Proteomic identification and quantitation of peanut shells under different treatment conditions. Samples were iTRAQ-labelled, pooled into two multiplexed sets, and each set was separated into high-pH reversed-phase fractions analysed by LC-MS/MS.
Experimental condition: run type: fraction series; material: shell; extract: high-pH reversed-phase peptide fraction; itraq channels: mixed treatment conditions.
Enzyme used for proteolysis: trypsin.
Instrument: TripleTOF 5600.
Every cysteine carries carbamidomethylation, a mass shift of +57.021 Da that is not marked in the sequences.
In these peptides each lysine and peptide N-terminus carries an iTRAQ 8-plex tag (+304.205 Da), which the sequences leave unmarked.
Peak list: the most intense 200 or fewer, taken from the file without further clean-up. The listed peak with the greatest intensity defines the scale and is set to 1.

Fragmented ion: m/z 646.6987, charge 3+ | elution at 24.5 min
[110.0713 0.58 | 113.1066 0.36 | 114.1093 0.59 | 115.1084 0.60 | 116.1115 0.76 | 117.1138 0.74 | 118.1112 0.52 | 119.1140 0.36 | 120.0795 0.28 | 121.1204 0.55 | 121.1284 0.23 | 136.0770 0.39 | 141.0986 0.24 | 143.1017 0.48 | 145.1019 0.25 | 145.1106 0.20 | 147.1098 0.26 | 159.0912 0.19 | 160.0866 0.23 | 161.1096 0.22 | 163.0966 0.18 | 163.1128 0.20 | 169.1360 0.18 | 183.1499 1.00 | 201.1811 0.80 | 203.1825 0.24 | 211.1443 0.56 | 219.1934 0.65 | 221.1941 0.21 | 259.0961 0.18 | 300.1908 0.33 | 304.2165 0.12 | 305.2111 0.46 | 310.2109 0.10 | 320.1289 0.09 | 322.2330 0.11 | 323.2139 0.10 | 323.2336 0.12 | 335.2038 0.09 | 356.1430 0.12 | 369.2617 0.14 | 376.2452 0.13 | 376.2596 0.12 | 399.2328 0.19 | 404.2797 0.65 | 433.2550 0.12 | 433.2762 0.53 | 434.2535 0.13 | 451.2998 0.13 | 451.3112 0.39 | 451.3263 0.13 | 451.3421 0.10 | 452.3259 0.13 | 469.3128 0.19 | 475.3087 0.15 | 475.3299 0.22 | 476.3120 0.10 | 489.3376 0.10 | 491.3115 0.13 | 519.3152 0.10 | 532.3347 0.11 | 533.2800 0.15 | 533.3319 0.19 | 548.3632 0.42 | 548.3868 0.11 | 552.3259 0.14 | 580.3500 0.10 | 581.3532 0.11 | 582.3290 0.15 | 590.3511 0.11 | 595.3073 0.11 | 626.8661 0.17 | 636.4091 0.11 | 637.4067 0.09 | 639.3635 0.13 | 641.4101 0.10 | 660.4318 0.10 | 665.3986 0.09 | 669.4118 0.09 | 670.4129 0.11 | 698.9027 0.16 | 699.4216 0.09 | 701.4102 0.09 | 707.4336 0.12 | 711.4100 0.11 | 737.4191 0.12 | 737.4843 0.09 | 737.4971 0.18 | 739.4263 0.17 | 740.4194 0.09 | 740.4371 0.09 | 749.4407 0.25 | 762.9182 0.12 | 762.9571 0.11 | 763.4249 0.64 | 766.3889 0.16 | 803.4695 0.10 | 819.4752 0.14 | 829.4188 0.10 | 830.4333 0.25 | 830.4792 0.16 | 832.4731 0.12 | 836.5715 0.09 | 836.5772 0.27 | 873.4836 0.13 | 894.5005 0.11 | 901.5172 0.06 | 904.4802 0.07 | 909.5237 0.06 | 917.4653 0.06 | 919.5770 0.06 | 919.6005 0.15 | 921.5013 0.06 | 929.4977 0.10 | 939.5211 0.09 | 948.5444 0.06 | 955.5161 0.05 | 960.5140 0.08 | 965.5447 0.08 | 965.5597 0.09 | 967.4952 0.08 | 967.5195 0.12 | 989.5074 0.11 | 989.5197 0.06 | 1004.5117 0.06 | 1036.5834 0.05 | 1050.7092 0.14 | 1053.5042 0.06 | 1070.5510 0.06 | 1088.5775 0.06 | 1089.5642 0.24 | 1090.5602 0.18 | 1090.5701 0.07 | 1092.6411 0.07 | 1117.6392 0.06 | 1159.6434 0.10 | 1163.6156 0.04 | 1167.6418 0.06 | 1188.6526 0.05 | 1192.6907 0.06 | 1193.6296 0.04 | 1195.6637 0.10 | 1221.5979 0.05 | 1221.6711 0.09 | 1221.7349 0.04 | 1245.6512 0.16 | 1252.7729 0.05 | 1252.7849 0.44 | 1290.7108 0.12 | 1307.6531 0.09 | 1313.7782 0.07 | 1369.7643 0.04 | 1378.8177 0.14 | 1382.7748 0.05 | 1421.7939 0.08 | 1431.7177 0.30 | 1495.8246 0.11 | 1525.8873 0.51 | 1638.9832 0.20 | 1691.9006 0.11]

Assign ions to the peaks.
y3 +PIA (300.19); b1 +K (737.50); b1(2+) (369.26); b2 +V (836.58); b3(2+) +T (469.31); b4 +I (1050.71); b6 +SD (1252.78); b6(2+) (626.87); b7(2+) +S (670.41); b8(2+) +G (698.90); b9 +E (1525.89); b9(2+) (763.42); b10 +L (1638.98); b3-H2O (919.60); b8-H2O (1378.82); tag ion (305.21); tag reporter (113.11); tag reporter (114.11); tag reporter (115.11); tag reporter (116.11); tag reporter (117.11); tag reporter (118.11); tag reporter (119.11); tag reporter (121.12)

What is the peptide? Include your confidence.
KVTISDSGELPIA
Estimated confidence: very high, 99%
Other contenders: n/a
Probably co-isolated: AVGHAGYEVGADVSGVVAGGAK, 4+, precursor 645.59. Ions: y1 (451.31); b3 (532.33); y5 (707.43); b5 (740.44); b7 (960.51); b8 (1089.56); b10 (1245.65); b12 (1431.72)